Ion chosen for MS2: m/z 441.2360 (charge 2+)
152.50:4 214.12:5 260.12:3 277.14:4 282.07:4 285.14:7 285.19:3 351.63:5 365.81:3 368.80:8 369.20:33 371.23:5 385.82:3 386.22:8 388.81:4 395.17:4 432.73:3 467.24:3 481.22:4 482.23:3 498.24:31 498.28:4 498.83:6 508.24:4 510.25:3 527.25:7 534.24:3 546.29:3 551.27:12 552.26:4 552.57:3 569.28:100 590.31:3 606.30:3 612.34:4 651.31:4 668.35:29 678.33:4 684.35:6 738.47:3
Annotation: y3 +GHR = 369.20; y4 +E = 498.24; y5 +A = 569.28; y5(2+) = 285.14; y6 +V = 668.35; b2 +[Carbamyl]-GL = 214.12; y4-NH3 = 481.22; y5-H2O = 551.27; y5-NH3 = 552.26; y6-NH3 = 651.31; a3 = 285.19; internal AEGH = 395.17
Peptide candidates:
1) [Carbamyl]-GLVAEGHR: highly likely, 85%
PTMs: carbamylation on the N-terminus
Calculated mass: 880.4515 Da
Bonds covered: 4 of 7
Stretches of unproven order: G1-L2, G6-R8

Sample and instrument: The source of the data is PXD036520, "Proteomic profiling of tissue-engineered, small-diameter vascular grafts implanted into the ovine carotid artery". Source species: Ovis aries. Enzyme used for proteolysis: trypsin. What were the spectra measured on? timsTOF Pro.